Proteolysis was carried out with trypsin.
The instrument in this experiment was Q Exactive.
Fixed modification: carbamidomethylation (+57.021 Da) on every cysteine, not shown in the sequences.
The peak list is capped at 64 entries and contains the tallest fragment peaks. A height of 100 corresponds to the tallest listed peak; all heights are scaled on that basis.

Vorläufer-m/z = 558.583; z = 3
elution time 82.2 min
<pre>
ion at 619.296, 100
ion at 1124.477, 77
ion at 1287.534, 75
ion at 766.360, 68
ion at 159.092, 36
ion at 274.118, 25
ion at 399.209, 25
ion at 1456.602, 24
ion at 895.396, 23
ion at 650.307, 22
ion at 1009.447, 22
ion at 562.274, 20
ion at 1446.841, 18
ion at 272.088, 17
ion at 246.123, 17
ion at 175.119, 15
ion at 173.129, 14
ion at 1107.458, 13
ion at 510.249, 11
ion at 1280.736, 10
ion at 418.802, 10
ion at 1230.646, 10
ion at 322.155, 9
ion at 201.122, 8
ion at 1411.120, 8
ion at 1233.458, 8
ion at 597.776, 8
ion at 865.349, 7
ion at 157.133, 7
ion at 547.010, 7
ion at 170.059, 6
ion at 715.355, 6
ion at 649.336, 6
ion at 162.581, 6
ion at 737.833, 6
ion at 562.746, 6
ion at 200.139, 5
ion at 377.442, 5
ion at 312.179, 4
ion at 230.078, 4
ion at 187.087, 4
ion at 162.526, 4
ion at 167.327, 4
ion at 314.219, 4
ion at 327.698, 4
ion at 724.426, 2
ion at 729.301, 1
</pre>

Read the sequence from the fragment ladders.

The precursor appears at m/z 558.583 with charge 3+; its neutral mass is 1672.727 Da.

Start at 19.018 (water plus a proton) and follow the y series from the C-terminus:
y1 175.119: +156.101 = R
y2 312.179: +137.060 = H
y3 399.209: +87.030 = S
y4 562.274: +163.065 = Y
y5 619.296: +57.022 = G
y6 766.360: +147.064 = F
y7 895.396: +129.036 = E
y8 1009.447: +114.051 = N
y9 1124.477: +115.030 = D
y10 1287.534: +163.057 = Y
Subtract the last y ion from the whole peptide (MH+): 386.20 = a gap of unknown composition

The steps fix [gap 386.20]YDNEFGYSHR, where a mass stands for residues that they leave open.

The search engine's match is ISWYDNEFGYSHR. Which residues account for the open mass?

386.20 = ISW (calculated 386.195)
Its calculated mass is 1672.727 Da, and the precursor gives 1672.727.

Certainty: 0.99
Fragment matches: y1 at 175.119; y2 at 312.179; y3 at 399.209; y4 at 562.274; y5 at 619.296; y6 at 766.360; y7 at 895.396; y8 at 1009.447; y9 at 1124.477; y9++ at 562.746; y10 at 1287.534; b2 at 201.122; y9-NH3 at 1107.458; y11-NH3 at 1456.602; a2 at 173.129; int(DN) at 230.078; int(SW-CO) at 246.123; int(SW) at 274.118; immonium W at 159.092